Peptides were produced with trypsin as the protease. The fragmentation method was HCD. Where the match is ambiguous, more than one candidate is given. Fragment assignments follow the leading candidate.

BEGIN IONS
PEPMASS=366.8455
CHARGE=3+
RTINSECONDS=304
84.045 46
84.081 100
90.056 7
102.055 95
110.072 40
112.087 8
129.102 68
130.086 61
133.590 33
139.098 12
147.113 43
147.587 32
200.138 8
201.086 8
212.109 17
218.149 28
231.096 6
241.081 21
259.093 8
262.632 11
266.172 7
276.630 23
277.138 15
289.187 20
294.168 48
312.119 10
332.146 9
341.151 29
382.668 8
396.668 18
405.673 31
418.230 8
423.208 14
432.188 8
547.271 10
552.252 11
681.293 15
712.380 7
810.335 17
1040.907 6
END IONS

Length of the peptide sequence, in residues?
9 residues in total.

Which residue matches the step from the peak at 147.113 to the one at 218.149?
Peak-to-peak difference 71.036; matches alanine (A), residue mass 71.037.

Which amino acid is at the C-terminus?
Residue: lysine (K).

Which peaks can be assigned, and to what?
imm(K-NH3) (84.081), imm(E) (102.055), y1-H2O (129.102), y1-NH3 (130.086), b2 (294.168), imm(E-H2O) (84.045), y1 (147.113), imm(H) (110.072), b2²⁺ (147.587), b6²⁺ (405.673), b5²⁺ (341.151), y2 (218.149), b4²⁺ (276.630), int(EE-H2O) (241.081), y3 (289.187), b6-H2O²⁺ (396.668), b3²⁺ (212.109), b6 (810.335), b2-NH3 (277.138), b5 (681.293), b3 (423.208), b4 (552.252), y5 (547.271), b5-H2O²⁺ (332.146), b7-H2O²⁺ (432.188), y2-H2O (200.138), int(EE) (259.093), int(EA) (201.086), y4 (418.230), imm(R-NH3) (112.087), a2 (266.172), int(EE-CO) (231.096)

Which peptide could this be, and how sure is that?
1) RHEEEEAAK [confident, 99%]

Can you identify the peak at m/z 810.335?
That's b6 at m/z 810.335, in other words the first 6 residues (RHEEEE), charge 1+.

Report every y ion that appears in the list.
y1, y2, y3, y4 and y5.